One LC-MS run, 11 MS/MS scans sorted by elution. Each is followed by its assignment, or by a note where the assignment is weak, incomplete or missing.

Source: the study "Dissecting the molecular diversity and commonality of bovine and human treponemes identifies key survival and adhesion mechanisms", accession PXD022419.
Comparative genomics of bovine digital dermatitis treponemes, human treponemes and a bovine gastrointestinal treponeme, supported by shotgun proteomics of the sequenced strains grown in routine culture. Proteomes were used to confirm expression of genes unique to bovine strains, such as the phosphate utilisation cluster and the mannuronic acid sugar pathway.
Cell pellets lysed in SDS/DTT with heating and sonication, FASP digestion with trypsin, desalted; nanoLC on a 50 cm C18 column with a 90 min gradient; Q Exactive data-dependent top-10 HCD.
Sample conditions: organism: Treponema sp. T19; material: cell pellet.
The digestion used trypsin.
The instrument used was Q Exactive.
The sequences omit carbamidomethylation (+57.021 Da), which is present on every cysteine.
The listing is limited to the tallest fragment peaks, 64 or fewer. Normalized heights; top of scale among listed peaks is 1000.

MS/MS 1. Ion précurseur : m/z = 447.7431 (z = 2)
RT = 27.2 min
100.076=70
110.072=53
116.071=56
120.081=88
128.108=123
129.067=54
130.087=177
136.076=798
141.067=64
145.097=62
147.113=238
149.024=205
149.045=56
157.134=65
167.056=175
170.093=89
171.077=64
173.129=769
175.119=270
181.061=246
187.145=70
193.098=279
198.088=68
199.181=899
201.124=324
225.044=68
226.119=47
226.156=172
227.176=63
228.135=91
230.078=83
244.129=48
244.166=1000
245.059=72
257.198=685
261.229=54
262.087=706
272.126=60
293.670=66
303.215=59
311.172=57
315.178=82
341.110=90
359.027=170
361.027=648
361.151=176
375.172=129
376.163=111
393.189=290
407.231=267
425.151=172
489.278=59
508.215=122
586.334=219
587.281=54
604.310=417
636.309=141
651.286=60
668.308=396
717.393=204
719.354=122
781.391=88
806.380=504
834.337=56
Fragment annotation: y1 (147.11); y2 (244.17); y3 (407.23); y5 (668.31); y6 (781.39); b2 (227.18); y1-NH3 (130.09); y2-H2O (226.16); y5-CH4SO (604.31); y5-NH3 (651.29); y6-CH4SO (717.39); a2 (199.18); int(INM[+15.9949]) (375.17); int(NM[+15.9949]Y) (425.15); imm(Y) (136.08)
Candidates, best first:
1. LINM[+15.9949]YPK, 99%
Formula: C41H67N9O11S
Theoretical neutral mass: 893.4681 Da
Share of listed intensity explained: 38%
Bonds covered: 5 of 6

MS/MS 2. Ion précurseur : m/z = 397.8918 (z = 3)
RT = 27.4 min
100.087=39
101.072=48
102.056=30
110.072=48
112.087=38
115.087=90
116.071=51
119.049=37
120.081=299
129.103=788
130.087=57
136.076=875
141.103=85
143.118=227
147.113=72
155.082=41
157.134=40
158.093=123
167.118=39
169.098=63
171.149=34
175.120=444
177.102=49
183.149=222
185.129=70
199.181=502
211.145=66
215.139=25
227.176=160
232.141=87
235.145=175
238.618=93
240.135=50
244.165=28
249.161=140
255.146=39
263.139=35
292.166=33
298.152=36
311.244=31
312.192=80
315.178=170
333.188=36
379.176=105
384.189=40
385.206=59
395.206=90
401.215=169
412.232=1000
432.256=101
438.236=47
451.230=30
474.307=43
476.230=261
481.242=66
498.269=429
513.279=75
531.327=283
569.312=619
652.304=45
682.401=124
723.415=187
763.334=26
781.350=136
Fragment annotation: y1 (175.12); y3 (379.18); y4 (476.23); y4 2+ (238.62); y1-NH3 (158.09); y3-CH4SO (315.18); y4-CH4SO (412.23); y5-CH4SO (513.28); y7-CH4SO (723.42); y7-H2O 2+ (385.21); a2 (249.16); int(PIT) (312.19); imm(R-NH3) (112.09); imm(Y) (136.08)
Candidates, best first:
1. LYKPITPGM[+15.9949]R, 85%
Formula: C54H90N14O14S
Theoretical neutral mass: 1190.6482 Da
Share of listed intensity explained: 38%
Bonds covered: 3 of 9

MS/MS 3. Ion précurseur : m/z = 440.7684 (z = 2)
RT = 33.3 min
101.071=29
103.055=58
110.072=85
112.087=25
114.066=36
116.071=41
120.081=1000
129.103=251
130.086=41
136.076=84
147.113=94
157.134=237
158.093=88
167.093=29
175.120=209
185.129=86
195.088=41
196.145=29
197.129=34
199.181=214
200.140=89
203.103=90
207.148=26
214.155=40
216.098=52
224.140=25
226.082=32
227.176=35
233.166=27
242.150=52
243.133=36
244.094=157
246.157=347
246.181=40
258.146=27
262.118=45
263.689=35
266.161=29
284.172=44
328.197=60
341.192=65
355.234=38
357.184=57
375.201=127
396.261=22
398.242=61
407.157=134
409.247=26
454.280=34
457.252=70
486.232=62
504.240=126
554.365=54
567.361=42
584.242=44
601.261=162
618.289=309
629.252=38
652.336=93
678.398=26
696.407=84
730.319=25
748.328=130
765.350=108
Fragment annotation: y1 (147.11); y2 (284.17); y3 (341.19); y4 (454.28); y5 (567.36); y6 (696.41); b2 (185.13); y1-H2O (129.10); y1-NH3 (130.09); y2-H2O (266.16); y6-H2O (678.40); b4-H2O (409.25); a2 (157.13); imm(H) (110.07)
Candidates, best first:
1. ALELLGHK, 90%
Formula: C40H69N11O11
Theoretical neutral mass: 879.5178 Da
Share of listed intensity explained: 19%
Bonds covered: 6 of 7
Looks chimeric with: AKQLIFNEEAR, 3+, precursor 440.24. Ions: y1 (175.12); b2 (200.14); y2 (246.16); b3 (328.20); y3 (375.20); y4 (504.24); b5 (554.37); y5 (618.29); y6 (765.35)

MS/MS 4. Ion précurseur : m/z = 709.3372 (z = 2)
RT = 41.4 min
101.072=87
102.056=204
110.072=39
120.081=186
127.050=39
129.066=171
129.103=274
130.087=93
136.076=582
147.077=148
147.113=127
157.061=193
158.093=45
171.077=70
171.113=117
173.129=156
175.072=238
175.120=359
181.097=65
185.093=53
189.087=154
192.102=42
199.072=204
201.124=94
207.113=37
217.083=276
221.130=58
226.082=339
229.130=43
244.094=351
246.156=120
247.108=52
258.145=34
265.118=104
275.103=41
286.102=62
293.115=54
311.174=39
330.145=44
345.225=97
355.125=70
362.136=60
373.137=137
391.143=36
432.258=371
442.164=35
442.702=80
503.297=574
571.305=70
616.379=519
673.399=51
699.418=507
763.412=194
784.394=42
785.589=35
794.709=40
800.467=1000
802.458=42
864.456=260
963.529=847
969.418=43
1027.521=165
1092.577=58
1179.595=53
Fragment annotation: y1 (175.12); y2 (246.16); y3 (345.23); y4 (432.26); y5 (503.30); y6 (616.38); y7 (763.41); y8 (864.46); y9 (1027.52); b2 (175.07); b4 (391.14); y1-NH3 (158.09); y2-NH3 (229.13); y7-CH4SO (699.42); y8-CH4SO (800.47); y9-CH4SO (963.53); y10-CH4SO (1092.58); y11-CH4SO (1179.60); b2-H2O (157.06); b3-H2O (244.09); b4-H2O (373.14); a2 (147.08); int(VA) (171.11); int(SE-CO) (189.09); int(SE-H2O) (199.07); int(SE) (217.08); int(YT-H2O) (247.11); int(ASV) (258.15); int(YT) (265.12); int(EY-H2O) (275.10); int(EY) (293.12); imm(E) (102.06); imm(Y) (136.08)
Candidates, best first:
1. SSSEYTM[+15.9949]LASVAR, 99%
Formula: C58H96N16O23S
Theoretical neutral mass: 1416.6555 Da
Share of listed intensity explained: 75%
Bonds covered: 10 of 12

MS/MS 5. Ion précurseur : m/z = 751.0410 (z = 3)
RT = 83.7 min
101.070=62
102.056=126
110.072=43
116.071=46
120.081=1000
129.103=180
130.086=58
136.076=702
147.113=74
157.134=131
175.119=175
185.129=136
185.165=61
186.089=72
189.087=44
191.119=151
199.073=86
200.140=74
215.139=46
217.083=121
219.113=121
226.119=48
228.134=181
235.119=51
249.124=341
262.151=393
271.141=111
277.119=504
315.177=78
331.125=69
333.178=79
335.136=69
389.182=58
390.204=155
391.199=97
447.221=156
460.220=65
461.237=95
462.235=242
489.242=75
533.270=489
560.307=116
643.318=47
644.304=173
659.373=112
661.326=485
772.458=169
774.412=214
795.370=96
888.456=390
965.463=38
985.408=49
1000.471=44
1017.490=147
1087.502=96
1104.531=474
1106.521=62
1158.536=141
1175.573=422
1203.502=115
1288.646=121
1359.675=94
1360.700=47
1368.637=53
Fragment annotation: y1 (147.11); y3 (333.18); y4 (447.22); y5 (560.31); y6 (659.37); y7 (772.46); b2 (219.11); b11 (1203.50); y1-H2O (129.10); y1-NH3 (130.09); a2 (191.12); imm(Q) (101.07); imm(E) (102.06); imm(H) (110.07); imm(F) (120.08); imm(Y) (136.08)
Candidates, best first:
1. AFYAPHQESGDYIIVINADK, 90%
Formula: C103H151N25O32
Theoretical neutral mass: 2250.0957 Da
Share of listed intensity explained: 31%
Bonds covered: 8 of 19

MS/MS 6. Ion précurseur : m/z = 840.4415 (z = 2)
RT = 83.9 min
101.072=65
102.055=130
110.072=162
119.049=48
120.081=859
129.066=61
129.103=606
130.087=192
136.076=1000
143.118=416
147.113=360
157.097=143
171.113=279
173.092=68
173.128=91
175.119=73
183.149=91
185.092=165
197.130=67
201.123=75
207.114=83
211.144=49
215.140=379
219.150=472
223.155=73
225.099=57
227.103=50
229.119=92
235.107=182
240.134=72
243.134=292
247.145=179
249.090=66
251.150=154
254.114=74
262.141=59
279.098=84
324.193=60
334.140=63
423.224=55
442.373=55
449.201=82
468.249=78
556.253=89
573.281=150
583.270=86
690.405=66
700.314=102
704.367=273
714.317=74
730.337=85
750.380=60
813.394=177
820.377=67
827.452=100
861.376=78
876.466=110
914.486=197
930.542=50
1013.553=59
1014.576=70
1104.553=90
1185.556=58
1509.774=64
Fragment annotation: y1 (147.11); y6 (690.41); y7 (827.45); y8 (914.49); y9 (1013.55); y13 (1509.77); b2 (171.11); b4 (449.20); y1-H2O (129.10); y1-NH3 (130.09); a2 (143.12); int(DFA) (334.14); imm(E) (102.06); imm(H) (110.07); imm(F) (120.08); imm(Y) (136.08)
Candidates, best first:
1. AVYDFAVSHITETVK, 99%
Formula: C77H118N18O24
Theoretical neutral mass: 1678.8566 Da
Share of listed intensity explained: 47%
Bonds covered: 7 of 14

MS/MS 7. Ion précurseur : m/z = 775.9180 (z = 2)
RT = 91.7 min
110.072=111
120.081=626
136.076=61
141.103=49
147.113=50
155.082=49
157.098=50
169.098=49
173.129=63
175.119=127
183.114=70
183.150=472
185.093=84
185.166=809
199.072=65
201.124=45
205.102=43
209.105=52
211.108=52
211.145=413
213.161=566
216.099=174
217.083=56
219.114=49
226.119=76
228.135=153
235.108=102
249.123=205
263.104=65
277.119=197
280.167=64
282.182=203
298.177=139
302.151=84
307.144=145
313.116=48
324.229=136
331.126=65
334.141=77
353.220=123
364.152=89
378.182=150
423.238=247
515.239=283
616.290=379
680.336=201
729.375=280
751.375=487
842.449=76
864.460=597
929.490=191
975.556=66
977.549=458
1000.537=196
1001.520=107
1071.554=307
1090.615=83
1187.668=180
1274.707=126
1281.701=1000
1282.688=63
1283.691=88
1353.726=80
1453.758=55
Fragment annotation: y1 (175.12); y3 (423.24); y6 (680.34); y7 (751.38); y8 (864.46); y9 (977.55); y10 (1090.62); y11 (1187.67); y12 (1274.71); b2 (277.12); b3 (364.15); a2 (249.12); int(SPI-H2O) (280.17); int(SPI) (298.18); int(PII) (324.23); imm(F) (120.08)
Candidates, best first:
1. FESPIILAAADTFR, 99%
Formula: C72H111N17O21
Theoretical neutral mass: 1549.8140 Da
Share of listed intensity explained: 33%
Bonds covered: 9 of 13

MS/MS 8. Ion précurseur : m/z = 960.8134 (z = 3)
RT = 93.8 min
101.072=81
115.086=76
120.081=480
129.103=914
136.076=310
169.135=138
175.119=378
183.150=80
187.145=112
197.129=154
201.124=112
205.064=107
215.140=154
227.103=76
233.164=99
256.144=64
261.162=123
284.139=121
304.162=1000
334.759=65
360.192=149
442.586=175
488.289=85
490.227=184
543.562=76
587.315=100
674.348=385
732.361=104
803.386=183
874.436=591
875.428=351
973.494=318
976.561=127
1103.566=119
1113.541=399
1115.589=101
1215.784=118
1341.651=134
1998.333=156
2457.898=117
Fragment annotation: y1 (175.12); y2 (304.16); y4 (490.23); y6 (674.35); y7 (803.39); y8 (874.44); y9 (973.49); b9 (1103.57); int(PV-CO) (169.14); int(LT-CO) (187.15); int(PV) (197.13); int(GM[+15.9949]) (205.06); int(LT) (215.14); int(PVY) (360.19); int(KPVY) (488.29); imm(Y) (136.08)
Candidates, best first:
1. IKPVYNLCDLTSADLGM[+15.9949]VAEAIADER, 90%
Formula: C123H202N32O43S2
Theoretical neutral mass: 2879.4045 Da
Share of listed intensity explained: 51%
Bonds covered: 8 of 25

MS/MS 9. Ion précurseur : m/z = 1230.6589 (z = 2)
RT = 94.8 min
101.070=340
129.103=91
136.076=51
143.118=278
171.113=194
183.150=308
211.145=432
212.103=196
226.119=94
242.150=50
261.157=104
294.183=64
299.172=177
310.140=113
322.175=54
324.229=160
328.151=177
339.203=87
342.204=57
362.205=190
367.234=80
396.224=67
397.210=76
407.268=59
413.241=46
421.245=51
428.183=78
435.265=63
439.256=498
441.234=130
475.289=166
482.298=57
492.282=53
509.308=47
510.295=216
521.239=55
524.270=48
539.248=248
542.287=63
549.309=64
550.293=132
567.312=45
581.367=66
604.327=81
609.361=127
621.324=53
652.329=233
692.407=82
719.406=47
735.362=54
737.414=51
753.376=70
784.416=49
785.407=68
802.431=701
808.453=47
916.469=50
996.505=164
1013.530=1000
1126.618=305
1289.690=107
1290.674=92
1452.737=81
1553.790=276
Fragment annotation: y2 (261.16); y3 (362.21); y4 (475.29); y5 (604.33); y7 (802.43); y8 (916.47); y9 (1013.53); y10 (1126.62); y11 (1289.69); y12 (1452.74); y13 (1553.79); b2 (171.11); b3 (299.17); b4 (396.22); b5 (509.31); b7 (737.41); b8 (808.45); y1-H2O (129.10); y7-H2O (784.42); y7-NH3 (785.41); y9-NH3 (996.51); b5-NH3 (492.28); b7-H2O (719.41); a2 (143.12); int(PL-CO) (183.15); int(PL) (211.15); int(PN) (212.10); int(QP) (226.12); int(IQ) (242.15); int(PTE-H2O) (310.14); int(PLL) (324.23); int(PTE) (328.15); int(IQP) (339.20); int(LLD) (342.20); int(LLDA) (413.24); int(TYY) (428.18); int(PLLD) (439.26); int(PTEI) (441.23); int(PLLDA) (510.30); int(PNPTE) (539.25); int(PTEIT) (542.29); int(PLLDAV) (609.36); int(PNPTEI) (652.33); imm(Q) (101.07); imm(Y) (136.08)
Candidates, best first:
1. GIQPLLDAVTYYLPNPTEITNK, 99%
Formula: C113H178N26O35
Theoretical neutral mass: 2459.2948 Da
Share of listed intensity explained: 86%
Bonds covered: 17 of 21

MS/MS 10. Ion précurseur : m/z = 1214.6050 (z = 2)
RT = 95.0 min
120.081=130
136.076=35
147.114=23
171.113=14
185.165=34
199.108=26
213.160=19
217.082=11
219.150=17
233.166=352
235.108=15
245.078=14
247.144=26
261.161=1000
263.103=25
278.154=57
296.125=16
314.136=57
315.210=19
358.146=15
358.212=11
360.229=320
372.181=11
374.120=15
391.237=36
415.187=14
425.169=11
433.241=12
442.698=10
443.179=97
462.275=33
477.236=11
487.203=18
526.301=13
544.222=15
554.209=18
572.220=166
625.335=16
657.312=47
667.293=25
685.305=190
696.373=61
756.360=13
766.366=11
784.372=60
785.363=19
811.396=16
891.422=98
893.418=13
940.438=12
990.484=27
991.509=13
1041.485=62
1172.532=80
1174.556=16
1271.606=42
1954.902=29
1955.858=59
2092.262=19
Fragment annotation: y1 (147.11); y2 (278.15); y3 (391.24); y4 (462.28); y5 (625.34); y6 (696.37); y7 (811.40); y8 (940.44); y9 (1041.49); y10 (1172.53); y11 (1271.61); b2 (261.16); b3 (360.23); a2 (233.17); int(PT-CO) (171.11); int(VI-CO) (185.17); int(PT) (199.11); int(VI) (213.16); int(TD) (217.08); int(FV-CO) (219.15); int(AY) (235.11); int(DE) (245.08); int(FV) (247.14); int(PTD-H2O) (296.13); int(PTD) (314.14); int(DEE) (374.12); int(PTDE) (443.18); int(DEEL) (487.20); int(PTDEE) (572.22); int(PTDEEL) (685.31); imm(F) (120.08); imm(Y) (136.08)
Candidates, best first:
1. IFVIPTDEELVMTEDAYALMK, 99%
Formula: C110H174N22O35S2
Theoretical neutral mass: 2427.1953 Da
Share of listed intensity explained: 83%
Bonds covered: 13 of 20

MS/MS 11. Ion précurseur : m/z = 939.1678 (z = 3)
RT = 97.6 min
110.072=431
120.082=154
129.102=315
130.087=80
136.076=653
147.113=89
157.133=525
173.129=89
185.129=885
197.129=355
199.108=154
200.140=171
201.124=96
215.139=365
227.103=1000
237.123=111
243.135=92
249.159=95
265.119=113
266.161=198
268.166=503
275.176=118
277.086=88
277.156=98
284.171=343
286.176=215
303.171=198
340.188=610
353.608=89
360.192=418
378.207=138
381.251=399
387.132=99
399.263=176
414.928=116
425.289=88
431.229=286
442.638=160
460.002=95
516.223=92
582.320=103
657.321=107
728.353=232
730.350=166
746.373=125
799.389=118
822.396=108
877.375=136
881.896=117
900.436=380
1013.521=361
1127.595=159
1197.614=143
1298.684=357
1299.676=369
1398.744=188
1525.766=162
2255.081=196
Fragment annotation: y1 (147.11); y2 (284.17); y5 (657.32); y6 (728.35); y7 (799.39); y8 (900.44); y9 (1013.52); y12 (1298.68); y20 2+ (1127.60); b2 (185.13); b4 (399.26); y1-H2O (129.10); y1-NH3 (130.09); y2-H2O (266.16); b4-H2O (381.25); a2 (157.13); int(AIT-H2O) (268.17); int(AIT) (286.18); int(PEI) (340.19); imm(H) (110.07); imm(Y) (136.08); y12 M+1 (1299.68)
Candidates, best first:
1. LAITYPEILEM[+15.9949]QVTAIITAACNVHK, 80%
2. LATIYPEILEM[+15.9949]QVTAIITAACNVHK, 10%